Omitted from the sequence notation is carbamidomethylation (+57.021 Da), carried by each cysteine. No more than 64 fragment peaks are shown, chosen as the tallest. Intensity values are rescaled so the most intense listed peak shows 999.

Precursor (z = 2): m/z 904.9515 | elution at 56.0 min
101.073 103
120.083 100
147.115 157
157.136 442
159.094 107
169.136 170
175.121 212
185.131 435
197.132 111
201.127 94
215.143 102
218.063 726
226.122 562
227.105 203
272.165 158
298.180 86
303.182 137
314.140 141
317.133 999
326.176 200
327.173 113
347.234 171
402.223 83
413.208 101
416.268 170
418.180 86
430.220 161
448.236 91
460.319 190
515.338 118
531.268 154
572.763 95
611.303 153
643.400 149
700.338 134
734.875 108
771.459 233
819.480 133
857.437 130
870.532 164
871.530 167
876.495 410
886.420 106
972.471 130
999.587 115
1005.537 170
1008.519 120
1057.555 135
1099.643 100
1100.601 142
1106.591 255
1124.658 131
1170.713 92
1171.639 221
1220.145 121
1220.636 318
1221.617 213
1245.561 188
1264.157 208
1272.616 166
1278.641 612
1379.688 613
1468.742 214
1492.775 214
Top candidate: GCVLTGDTEGPFDLSIK (prob. 99%)
Mods: only the fixed ones
Molecular formula: C78H125N19O28S
Explained intensity: 43%
Bond coverage: 12 of 16
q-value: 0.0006
Measured neutral mass: 1807.888 Da
Peak identities: 147.12 [y1 +K], 347.23 [y3 +SI], 460.32 [y4 +L], 819.48 [y7 +PFD], 876.50 [y8 +G], 1005.54 [y9 +E], 1106.59 [y10 +T], 1221.62 [y11 +D], 1278.64 [y12 +G], 1379.69 [y13 +T], 1492.78 [y14 +L], 218.06 [b2 +GC], 317.13 [b3 +V], 430.22 [b4 +L], 531.27 [b5 +T], 402.22 [a4], 197.13 [internal LT-18], 201.13 [internal LS], 215.14 [internal LT], 120.08 [F immonium]
Probable co-eluting peptide: ALSPEVVGEEHYEVATQVQQVLQR (3+), giving 175.12 [y1], 185.13 [b2], 272.17 [b3], 303.18 [y2], 416.27 [y3], 515.34 [y4], 643.40 [y5], 771.46 [y6], 870.53 [y7], 1099.64 [y9]

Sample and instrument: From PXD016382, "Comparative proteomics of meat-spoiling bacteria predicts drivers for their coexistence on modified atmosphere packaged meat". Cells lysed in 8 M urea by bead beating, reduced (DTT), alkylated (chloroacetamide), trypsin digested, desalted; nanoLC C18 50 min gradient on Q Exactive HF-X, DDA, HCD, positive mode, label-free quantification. Experimental condition: material: bacterial cells; medium: meat simulation medium; time: exponential growth phase. The protease here was trypsin. MS/MS on Q Exactive HF-X, fragmentation by HCD.